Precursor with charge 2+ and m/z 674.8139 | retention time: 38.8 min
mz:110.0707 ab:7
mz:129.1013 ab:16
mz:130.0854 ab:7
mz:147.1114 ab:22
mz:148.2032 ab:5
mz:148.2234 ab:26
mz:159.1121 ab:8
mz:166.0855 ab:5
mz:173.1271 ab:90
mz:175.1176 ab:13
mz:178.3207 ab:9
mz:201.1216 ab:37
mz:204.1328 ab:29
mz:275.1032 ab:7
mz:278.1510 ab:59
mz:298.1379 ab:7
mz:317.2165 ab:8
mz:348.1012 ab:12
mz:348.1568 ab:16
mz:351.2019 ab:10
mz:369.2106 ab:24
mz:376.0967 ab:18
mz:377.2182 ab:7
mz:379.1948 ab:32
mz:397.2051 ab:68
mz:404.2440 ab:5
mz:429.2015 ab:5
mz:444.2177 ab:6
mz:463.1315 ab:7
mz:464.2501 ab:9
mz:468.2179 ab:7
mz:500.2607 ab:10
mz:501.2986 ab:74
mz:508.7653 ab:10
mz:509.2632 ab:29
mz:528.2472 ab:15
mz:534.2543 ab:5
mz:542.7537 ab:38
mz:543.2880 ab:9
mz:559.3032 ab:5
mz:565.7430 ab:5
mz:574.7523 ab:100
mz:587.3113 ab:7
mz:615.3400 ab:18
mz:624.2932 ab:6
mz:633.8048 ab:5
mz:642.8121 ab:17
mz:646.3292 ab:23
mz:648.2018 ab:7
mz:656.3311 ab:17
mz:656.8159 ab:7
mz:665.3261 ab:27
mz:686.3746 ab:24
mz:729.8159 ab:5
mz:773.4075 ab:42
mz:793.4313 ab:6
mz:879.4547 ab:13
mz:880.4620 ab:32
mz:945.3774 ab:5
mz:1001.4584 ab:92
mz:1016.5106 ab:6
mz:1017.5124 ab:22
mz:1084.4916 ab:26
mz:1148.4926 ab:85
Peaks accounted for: y1-H2O 129.1013 | y1-NH3 130.0854 | y1 147.1114 | a2 173.1271 | b2 201.1216 | y2 204.1328 | y3 317.2165 | int. M(+15.99)C(+125.05)-CO 348.1012 | b3 348.1568 | int. M(+15.99)C(+125.05) 376.0967 | y4 404.2440 | y5 501.2986 | y10-CH4SO++ 542.7537 | y10-H2O++ 565.7430 | y10++ 574.7523 | y6 615.3400 | y11++ 624.2932 | prec-CH4SO++ 642.8121 | y7 686.3746 | y8 773.4075 | b8 945.3774 | y9 1001.4584 | y10 1148.4926
Candidate sequences:
1) TVM(+15.99)C(+125.05)SANPSLGK, probability 0.99
PTMs: oxidation on M3 and N-ethylmaleimide on C4; Molecular formula: C55H93N15O20S2; Calculated monoisotopic mass: 1347.6163 Da; Precursor error: -2.2 ppm; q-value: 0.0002; Observed mass: 1347.613 Da; Order not fixed by the main ion series: none

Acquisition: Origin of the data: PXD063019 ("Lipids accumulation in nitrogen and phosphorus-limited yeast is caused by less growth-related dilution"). The study covers Yarrowia lipolytica and Rhodotorula toruloides. Conditions of this sample: strain: IFO0880; material: cells; method: label-free data-dependent acquisition, Orbitrap Fusion Lumos. Protease: trypsin. For these spectra the fragmentation method was HCD.